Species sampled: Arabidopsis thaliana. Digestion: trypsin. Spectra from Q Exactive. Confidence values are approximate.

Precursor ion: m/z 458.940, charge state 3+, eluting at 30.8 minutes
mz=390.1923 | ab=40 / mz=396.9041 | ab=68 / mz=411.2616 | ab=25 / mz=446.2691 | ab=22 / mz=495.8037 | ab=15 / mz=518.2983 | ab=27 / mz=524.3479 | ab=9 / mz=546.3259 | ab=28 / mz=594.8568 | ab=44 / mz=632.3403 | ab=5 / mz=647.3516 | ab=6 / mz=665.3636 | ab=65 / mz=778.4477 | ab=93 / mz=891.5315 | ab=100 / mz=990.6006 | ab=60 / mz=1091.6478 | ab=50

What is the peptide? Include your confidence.
SVPTVIIFKGGEK
Conf.: 0.99
Not ruled out: none

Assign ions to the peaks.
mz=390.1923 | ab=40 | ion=? / mz=396.9041 | ab=68 | ion=y11^3+ / mz=411.2616 | ab=25 | ion=internal PTVI / mz=446.2691 | ab=22 | ion=y8^2+ / mz=495.8037 | ab=15 | ion=y9^2+ / mz=518.2983 | ab=27 | ion=y5 / mz=524.3479 | ab=9 | ion=internal PTVII / mz=546.3259 | ab=28 | ion=y10^2+ / mz=594.8568 | ab=44 | ion=y11^2+ / mz=632.3403 | ab=5 | ion=? / mz=647.3516 | ab=6 | ion=y6-H2O / mz=665.3636 | ab=65 | ion=y6 / mz=778.4477 | ab=93 | ion=y7 / mz=891.5315 | ab=100 | ion=y8 / mz=990.6006 | ab=60 | ion=y9 / mz=1091.6478 | ab=50 | ion=y10